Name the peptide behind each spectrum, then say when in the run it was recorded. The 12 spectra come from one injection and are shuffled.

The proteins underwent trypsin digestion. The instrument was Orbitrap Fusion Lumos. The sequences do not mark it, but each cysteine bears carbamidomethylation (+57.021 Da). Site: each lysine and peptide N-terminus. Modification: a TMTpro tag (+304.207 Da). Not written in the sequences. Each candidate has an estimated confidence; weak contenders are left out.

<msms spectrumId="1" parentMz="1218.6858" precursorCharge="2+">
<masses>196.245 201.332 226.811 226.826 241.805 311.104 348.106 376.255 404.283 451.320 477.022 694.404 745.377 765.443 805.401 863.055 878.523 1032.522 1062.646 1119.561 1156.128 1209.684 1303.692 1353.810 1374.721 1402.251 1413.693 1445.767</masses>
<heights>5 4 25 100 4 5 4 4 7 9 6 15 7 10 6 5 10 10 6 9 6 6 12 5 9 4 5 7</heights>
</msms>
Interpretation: VGDNDNLSALAAILAGADK
Conf.: very high
Not ruled out: none in contention
Peak identities: b1 = 404.283; y1 = 451.320; y4 = 694.404; y5 = 765.443; b5 = 805.401; y6 = 878.523; b7 = 1032.522; y8 = 1062.646; b8 = 1119.561; precursor-H2O 2+ = 1209.684; b10 = 1303.692; b11 = 1374.721; b12 = 1445.767
Elution time: 91.3 minutes

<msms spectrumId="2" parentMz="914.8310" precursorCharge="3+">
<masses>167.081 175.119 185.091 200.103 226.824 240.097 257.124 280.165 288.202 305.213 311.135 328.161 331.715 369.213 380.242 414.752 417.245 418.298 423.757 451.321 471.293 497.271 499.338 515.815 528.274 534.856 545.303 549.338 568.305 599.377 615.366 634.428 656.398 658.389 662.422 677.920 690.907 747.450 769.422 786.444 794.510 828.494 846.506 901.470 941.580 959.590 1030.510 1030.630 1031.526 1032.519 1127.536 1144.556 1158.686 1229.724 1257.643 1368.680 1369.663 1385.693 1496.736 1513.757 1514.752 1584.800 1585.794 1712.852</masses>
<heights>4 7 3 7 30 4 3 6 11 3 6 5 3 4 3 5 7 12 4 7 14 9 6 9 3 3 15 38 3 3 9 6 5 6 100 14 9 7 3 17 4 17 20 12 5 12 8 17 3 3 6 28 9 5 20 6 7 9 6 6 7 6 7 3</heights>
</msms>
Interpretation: LMIPSLAQAQQLNEDQIQELR
Conf.: very high
Not ruled out: none in contention
Peak identities: internal-PS-H2O = 167.081; y1 = 175.119; internal-PS = 185.091; internal-AQ = 200.103; internal-QQ = 257.124; y2 = 288.202; tag ion = 305.213; internal-QAQ = 328.161; internal-PSLA = 369.213; y3 = 417.245; b1 = 418.298; internal-PSLAQ = 497.271; y4-NH3 = 528.274; y4 = 545.303; b2 = 549.338; internal-PSLAQA = 568.305; a3 = 634.428; y5 = 658.389; b3 = 662.422; y6-NH3 = 769.422; y6 = 786.444; b5-H2O = 828.494; b5 = 846.506; y7 = 901.470; b6-H2O = 941.580; b6 = 959.590; y8 = 1030.510; b7 = 1030.630; y18-NH3 2+ = 1032.519; y9-NH3 = 1127.536; y9 = 1144.556; b8 = 1158.686; b9 = 1229.724; y10 = 1257.643; y11-NH3 = 1368.680; y11 = 1385.693; y12-NH3 = 1496.736; y12 = 1513.757; y12 M+1 = 1514.752; y13 = 1584.800; y13 M+1 = 1585.794; y14 = 1712.852
Elution time: 86.2 minutes

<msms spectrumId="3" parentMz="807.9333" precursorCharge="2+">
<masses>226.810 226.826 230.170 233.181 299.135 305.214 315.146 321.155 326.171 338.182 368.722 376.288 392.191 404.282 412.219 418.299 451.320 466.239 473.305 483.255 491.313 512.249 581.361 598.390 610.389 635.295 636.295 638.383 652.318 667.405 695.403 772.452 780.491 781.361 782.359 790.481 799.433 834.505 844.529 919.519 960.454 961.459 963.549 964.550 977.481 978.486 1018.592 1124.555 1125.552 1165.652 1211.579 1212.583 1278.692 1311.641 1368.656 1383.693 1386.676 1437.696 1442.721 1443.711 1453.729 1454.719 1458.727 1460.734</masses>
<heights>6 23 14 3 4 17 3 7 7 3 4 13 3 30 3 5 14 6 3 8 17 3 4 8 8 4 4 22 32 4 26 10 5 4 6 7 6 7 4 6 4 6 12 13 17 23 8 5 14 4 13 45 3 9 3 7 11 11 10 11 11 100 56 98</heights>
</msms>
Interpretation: VSFPVEWGAYR
Conf.: very high
Not ruled out: none in contention
Peak identities: tag ion = 305.214; internal-WGA = 315.146; y2-NH3 = 321.155; internal-PVE = 326.171; y2 = 338.182; a1 = 376.288; y3-NH3 = 392.191; b1 = 404.282; y4 = 466.239; b2-H2O = 473.305; b2 = 491.313; internal-PVEW = 512.249; a3 = 610.389; y5-NH3 = 635.295; b3 = 638.383; y5 = 652.318; y6 = 781.361; b5 = 834.505; y8-NH3 = 960.454; b6 = 963.549; b6 M+1 = 964.550; y8 = 977.481; y9 = 1124.555; y10 = 1211.579
Elution time: 82.5 minutes

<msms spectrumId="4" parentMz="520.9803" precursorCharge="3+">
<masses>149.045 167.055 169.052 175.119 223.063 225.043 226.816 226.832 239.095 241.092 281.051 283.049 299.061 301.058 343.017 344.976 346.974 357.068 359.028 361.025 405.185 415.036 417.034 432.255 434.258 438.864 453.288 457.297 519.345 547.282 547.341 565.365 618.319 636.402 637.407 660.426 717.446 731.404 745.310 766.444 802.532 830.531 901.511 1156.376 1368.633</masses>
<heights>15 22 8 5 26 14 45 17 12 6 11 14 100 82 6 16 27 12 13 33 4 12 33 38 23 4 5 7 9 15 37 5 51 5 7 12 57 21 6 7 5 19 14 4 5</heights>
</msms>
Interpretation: ELIGLLADSGIR
Conf.: very high
Not ruled out: none in contention
Peak identities: y1 = 175.119; y4 = 432.255; b1 = 434.258; a2 = 519.345; y5 = 547.282; b2 = 547.341; y6 = 618.319; b3 = 660.426; b4 = 717.446; y7 = 731.404; a5 = 802.532; b5 = 830.531; y9 = 901.511
Elution time: 87.8 minutes

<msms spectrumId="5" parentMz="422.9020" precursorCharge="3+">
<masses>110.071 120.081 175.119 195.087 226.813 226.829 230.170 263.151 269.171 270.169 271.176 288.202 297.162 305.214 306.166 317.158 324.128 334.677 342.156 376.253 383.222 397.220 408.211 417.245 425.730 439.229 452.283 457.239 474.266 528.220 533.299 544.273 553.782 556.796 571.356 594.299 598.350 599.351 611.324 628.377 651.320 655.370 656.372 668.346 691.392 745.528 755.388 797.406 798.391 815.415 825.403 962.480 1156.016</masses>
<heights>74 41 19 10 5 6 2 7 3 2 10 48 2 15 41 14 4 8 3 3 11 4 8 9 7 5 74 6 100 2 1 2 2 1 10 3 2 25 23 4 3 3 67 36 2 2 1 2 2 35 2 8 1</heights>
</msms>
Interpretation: FFGHGELR
Conf.: very high
Not ruled out: none in contention
Peak identities: immonium H = 110.071; immonium F = 120.081; y1 = 175.119; internal-GH = 195.087; y2-NH3 = 271.176; y2 = 288.202; y5-H2O 2+ = 297.162; tag ion = 305.214; y5 2+ = 306.166; internal-HGE = 324.128; y6 2+ = 334.677; internal-FGH = 342.156; b4 2+ = 397.220; y7 2+ = 408.211; y3 = 417.245; b5 2+ = 425.730; b1 = 452.283; y4-NH3 = 457.239; y4 = 474.266; a2 = 571.356; y5-NH3 = 594.299; b2 = 599.351; y5 = 611.324; a3 = 628.377; y6-NH3 = 651.320; b3 = 656.372; y6 = 668.346; y7-H2O = 797.406; y7-NH3 = 798.391; y7 = 815.415
Elution time: 56.0 minutes

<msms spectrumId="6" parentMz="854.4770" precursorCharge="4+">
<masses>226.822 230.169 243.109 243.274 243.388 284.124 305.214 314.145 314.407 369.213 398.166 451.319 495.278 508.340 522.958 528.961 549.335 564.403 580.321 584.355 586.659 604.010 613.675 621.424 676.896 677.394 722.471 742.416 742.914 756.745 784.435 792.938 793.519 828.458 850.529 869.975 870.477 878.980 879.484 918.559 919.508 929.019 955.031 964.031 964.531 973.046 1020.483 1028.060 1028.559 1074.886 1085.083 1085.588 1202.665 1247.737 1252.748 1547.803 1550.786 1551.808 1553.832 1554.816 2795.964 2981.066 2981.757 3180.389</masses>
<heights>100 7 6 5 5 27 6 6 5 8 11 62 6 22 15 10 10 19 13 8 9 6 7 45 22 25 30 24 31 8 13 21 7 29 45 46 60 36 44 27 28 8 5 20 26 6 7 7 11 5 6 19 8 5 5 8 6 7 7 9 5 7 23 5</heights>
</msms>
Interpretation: KMVEAGQMTATVAQNPADIGATGLK
Conf.: very high
Not ruled out: none in contention
Peak identities: internal-QN = 243.109; internal-PAD = 284.124; tag ion = 305.214; internal-AQN = 314.145; internal-NPAD = 398.166; y1 = 451.319; y2 = 564.403; b5 2+ = 584.355; y3 = 621.424; b7 2+ = 676.896; b7 2+ M+1 = 677.394; y4 = 722.471; b8 2+ = 742.416; b8 2+ M+1 = 742.914; b9 2+ = 792.938; b10 2+ = 828.458; y6 = 850.529; b11-H2O 2+ = 869.975; b11-H2O 2+ M+1 = 870.477; b11 2+ = 878.980; b11 2+ M+1 = 879.484; b12-H2O 2+ = 919.508; b13-H2O 2+ = 955.031; b13 2+ = 964.031; b13 2+ M+1 = 964.531; b14 2+ = 1028.060; b14 2+ M+1 = 1028.559; b15 2+ = 1085.083
Elution time: 72.7 minutes

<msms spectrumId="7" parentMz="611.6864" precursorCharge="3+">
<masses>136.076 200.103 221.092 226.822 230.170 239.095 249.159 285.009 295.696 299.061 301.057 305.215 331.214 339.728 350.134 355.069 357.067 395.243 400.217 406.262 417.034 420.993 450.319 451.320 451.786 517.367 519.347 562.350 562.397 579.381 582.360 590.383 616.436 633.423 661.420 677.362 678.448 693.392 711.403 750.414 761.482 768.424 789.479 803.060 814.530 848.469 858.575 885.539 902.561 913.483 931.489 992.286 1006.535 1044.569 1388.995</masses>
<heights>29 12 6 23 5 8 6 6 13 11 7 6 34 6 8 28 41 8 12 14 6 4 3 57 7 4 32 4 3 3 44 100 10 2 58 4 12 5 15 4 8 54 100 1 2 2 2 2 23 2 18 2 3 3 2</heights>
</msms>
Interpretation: TLAAQLYGEMK
Conf.: very high
Not ruled out: none in contention
Peak identities: immonium Y = 136.076; internal-AQ = 200.103; internal-YG = 221.092; tag ion = 305.215; internal-YGE = 350.134; b1 = 406.262; y1 = 451.320; b2 = 519.347; y2 = 582.360; b3 = 590.383; a4 = 633.423; b4 = 661.420; y3-H2O = 693.392; y3 = 711.403; y4-H2O = 750.414; a5 = 761.482; y4 = 768.424; b5 = 789.479; b6-NH3 = 885.539; b6 = 902.561; y5-H2O = 913.483; y5 = 931.489; y6 = 1044.569
Elution time: 77.4 minutes

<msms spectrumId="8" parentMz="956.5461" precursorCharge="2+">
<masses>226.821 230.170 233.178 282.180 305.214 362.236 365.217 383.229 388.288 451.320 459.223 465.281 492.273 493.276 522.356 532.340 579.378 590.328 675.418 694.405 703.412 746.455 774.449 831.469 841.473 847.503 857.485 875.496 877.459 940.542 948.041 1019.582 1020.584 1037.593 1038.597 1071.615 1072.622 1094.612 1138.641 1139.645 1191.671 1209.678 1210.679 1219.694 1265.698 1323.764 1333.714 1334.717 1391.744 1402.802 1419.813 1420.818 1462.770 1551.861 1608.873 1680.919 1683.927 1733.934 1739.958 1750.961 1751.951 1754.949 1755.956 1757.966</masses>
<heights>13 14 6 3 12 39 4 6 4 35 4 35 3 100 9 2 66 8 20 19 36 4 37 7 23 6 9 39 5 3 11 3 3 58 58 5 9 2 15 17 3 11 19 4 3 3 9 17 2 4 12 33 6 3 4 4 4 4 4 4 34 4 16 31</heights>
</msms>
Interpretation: GMPIATPVFDGAK
Conf.: very high
Not ruled out: none in contention
Peak identities: internal-PIA = 282.180; tag ion = 305.214; b1 = 362.236; internal-PIAT = 383.229; y1 = 451.320; internal-PVFD = 459.223; a2 = 465.281; b2 = 493.276; y2 = 522.356; y3 = 579.378; b3 = 590.328; a4 = 675.418; y4 = 694.405; b4 = 703.412; a5 = 746.455; b5 = 774.449; y5 = 841.473; a6 = 847.503; b6-H2O = 857.485; b6 = 875.496; y6 = 940.542; y7-H2O = 1019.582; y7-H2O M+1 = 1020.584; y7 = 1037.593; y7 M+1 = 1038.597; b8 = 1071.615; y8 = 1138.641; y8 M+1 = 1139.645; y9-H2O = 1191.671; y9 = 1209.678; b10 = 1333.714; y11 = 1419.813
Elution time: 77.8 minutes

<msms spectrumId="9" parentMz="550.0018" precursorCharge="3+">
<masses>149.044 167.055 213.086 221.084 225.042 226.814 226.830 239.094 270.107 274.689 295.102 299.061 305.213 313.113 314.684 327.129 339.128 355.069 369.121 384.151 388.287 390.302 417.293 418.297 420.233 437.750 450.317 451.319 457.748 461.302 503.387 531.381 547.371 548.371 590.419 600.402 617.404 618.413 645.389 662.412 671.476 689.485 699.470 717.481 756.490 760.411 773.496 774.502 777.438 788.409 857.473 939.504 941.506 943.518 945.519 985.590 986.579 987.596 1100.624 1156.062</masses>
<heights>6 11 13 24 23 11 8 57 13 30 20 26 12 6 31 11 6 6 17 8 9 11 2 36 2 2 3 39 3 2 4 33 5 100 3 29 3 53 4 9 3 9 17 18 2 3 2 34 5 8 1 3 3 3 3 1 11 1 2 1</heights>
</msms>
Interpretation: LISVGPDNPK
Conf.: very high
Not ruled out: none in contention
Peak identities: internal-PD = 213.086; internal-GPD = 270.107; y2 2+ = 274.689; tag ion = 305.213; internal-PDN = 327.129; internal-GPDN = 384.151; a1 = 390.302; b1 = 418.297; y5 2+ = 437.750; y1 = 451.319; y6-NH3 2+ = 457.748; a2 = 503.387; b2 = 531.381; y2 = 548.371; a3 = 590.419; b3-H2O = 600.402; b3 = 618.413; y3-NH3 = 645.389; y3 = 662.412; a4 = 689.485; b4-H2O = 699.470; b4 = 717.481; b5-H2O = 756.490; y4-NH3 = 760.411; b5 = 774.502; y4 = 777.438; y5-NH3 = 857.473; b7 = 986.579; b8 = 1100.624
Elution time: 65.4 minutes

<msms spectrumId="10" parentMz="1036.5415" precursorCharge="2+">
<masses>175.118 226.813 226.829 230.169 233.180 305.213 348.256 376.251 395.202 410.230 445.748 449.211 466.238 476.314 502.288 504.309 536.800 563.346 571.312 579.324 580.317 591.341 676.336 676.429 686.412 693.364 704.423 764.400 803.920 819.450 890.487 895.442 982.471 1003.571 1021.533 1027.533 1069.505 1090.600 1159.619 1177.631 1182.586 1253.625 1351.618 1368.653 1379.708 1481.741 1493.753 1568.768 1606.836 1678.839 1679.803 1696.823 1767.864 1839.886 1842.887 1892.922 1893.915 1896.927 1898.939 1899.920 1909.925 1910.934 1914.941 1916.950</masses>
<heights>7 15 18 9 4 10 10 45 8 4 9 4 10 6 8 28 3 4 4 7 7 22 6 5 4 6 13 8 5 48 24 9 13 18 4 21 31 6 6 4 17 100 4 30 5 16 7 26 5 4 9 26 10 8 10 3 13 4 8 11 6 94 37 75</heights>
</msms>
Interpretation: AQSLDALSSMANIAGYR
Conf.: very high
Not ruled out: none in contention
Peak identities: y1 = 175.118; tag ion = 305.213; a1 = 348.256; b1 = 376.251; y3 = 395.202; y4-NH3 = 449.211; y4 = 466.238; a2 = 476.314; b2 = 504.309; a3 = 563.346; y5 = 579.324; b3 = 591.341; y6-NH3 = 676.336; a4 = 676.429; b4-H2O = 686.412; y6 = 693.364; b4 = 704.423; y7 = 764.400; b5 = 819.450; b6 = 890.487; y8 = 895.442; y9 = 982.471; b7 = 1003.571; precursor-H2O 2+ = 1027.533; y10 = 1069.505; b8 = 1090.600; b9-H2O = 1159.619; b9 = 1177.631; y11 = 1182.586; y12 = 1253.625; y13-NH3 = 1351.618; y13 = 1368.653; b11 = 1379.708; y14 = 1481.741; b12 = 1493.753; y15 = 1568.768; b13 = 1606.836; y16-NH3 = 1679.803; y16 = 1696.823
Elution time: 83.5 minutes

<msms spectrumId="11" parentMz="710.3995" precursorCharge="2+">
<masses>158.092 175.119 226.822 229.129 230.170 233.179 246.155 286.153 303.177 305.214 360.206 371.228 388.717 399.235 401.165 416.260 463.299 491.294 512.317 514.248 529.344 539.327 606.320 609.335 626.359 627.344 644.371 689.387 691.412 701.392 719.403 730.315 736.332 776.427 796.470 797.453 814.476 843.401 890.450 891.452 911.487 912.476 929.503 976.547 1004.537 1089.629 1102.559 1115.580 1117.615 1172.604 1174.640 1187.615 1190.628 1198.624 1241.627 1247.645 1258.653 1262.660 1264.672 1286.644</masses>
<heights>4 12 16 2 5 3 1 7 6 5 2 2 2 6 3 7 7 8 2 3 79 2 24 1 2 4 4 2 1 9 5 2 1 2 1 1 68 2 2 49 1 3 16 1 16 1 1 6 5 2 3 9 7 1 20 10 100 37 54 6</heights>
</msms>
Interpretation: WDLGDIIGAR
Conf.: very high
Not ruled out: none in contention
Peak identities: y1-NH3 = 158.092; y1 = 175.119; y2-NH3 = 229.129; y2 = 246.155; y3-NH3 = 286.153; y3 = 303.177; tag ion = 305.214; y4-NH3 = 399.235; internal-DLGD = 401.165; y4 = 416.260; a1 = 463.299; b1 = 491.294; y5-NH3 = 512.317; y5 = 529.344; b2 = 606.320; y6-H2O = 626.359; y6-NH3 = 627.344; y6 = 644.371; a3 = 691.412; y7 = 701.392; b3 = 719.403; b4 = 776.427; y8-H2O = 796.470; y8-NH3 = 797.453; y8 = 814.476; b5 = 891.452; y9-H2O = 911.487; y9-NH3 = 912.476; y9 = 929.503; a6 = 976.547; b6 = 1004.537; a7 = 1089.629; b7 = 1117.615; b8 = 1174.640
Elution time: 85.5 minutes

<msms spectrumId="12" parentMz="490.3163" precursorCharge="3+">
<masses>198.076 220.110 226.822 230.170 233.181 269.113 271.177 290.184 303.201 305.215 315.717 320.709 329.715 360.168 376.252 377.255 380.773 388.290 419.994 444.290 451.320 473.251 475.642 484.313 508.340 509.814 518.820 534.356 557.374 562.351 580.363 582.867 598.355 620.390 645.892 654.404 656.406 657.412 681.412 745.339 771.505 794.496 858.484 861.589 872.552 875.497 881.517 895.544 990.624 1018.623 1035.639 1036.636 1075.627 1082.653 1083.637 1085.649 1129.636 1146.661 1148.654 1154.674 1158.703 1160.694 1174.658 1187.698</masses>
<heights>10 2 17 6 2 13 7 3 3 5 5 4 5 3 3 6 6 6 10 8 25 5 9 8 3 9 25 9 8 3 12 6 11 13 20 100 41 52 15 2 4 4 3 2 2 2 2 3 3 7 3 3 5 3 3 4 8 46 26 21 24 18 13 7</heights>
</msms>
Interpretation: RLTLTEK
Conf.: very high
Not ruled out: none in contention
Peak identities: tag ion = 305.215; b3-NH3 2+ = 329.715; y1 = 451.320; precursor-H2O 3+ = 484.313; b6 2+ = 509.814; b2-NH3 = 557.374; y2-H2O = 562.351; y2 = 580.363; y3 = 681.412; b4-NH3 = 771.505; y4 = 794.496; b5-NH3 = 872.552; y5 = 895.544; y6-H2O = 990.624; b6 = 1018.623
Elution time: 51.5 minutes